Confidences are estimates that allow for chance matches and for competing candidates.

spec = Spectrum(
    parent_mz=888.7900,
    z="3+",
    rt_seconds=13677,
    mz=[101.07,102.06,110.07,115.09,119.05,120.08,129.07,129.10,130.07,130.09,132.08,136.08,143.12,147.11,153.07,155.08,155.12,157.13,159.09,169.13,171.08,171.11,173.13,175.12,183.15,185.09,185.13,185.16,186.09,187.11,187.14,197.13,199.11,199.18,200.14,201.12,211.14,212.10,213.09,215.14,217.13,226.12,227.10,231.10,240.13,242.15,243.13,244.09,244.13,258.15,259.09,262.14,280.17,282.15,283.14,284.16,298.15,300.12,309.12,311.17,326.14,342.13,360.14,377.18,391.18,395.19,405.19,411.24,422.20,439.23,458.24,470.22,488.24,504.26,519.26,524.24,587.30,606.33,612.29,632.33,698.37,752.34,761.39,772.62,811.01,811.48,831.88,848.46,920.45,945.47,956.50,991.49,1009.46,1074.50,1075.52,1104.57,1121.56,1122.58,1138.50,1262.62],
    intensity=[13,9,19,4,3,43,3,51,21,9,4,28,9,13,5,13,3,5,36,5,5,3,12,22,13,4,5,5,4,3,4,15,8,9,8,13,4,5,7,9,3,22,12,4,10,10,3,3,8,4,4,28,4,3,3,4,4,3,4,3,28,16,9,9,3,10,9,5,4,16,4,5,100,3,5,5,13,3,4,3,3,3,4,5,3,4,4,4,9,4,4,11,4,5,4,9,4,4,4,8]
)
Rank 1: ISGIKDFSWSPGGNIIAFWVPEDK selected as M+1
Estimated probability: 90%
Theoretical neutral mass: 2662.3431 Da; Share of listed intensity explained: 50%; From protein: Eukaryotic translation initiation factor 3 subunit B (EIF3B, P55884); Precursor neutral mass: 2663.348 Da (M+1 peak)
Ion assignments:
* 102.06 = imm(E)
* 120.08 = imm(F)
* 129.10 = y1-H2O
* 130.09 = y1-NH3
* 147.11 = y1
* 159.09 = imm(W)
* 173.13 = a2
* 201.12 = b2
* 212.10 = internal PGG
* 240.13 = b3-H2O
* 244.13 = y2-H2O
* 258.15 = b3
* 262.14 = y2
* 326.14 = internal PGGN
* 342.13 = internal PED
* 391.18 = y3
* 405.19 = internal AFW
* 439.23 = internal PGGNI
* 470.22 = y4-H2O
* 488.24 = y4
* 504.26 = internal AFWV
* 587.30 = y5
* 848.46 = b8
* 920.45 = y7
* 991.49 = y8
* 1074.50 = y19-NH3^2
* 1104.57 = y9
* 1121.56 = b10

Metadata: Derived from Homo sapiens. The protease used was trypsin. Fragmentation used: HCD.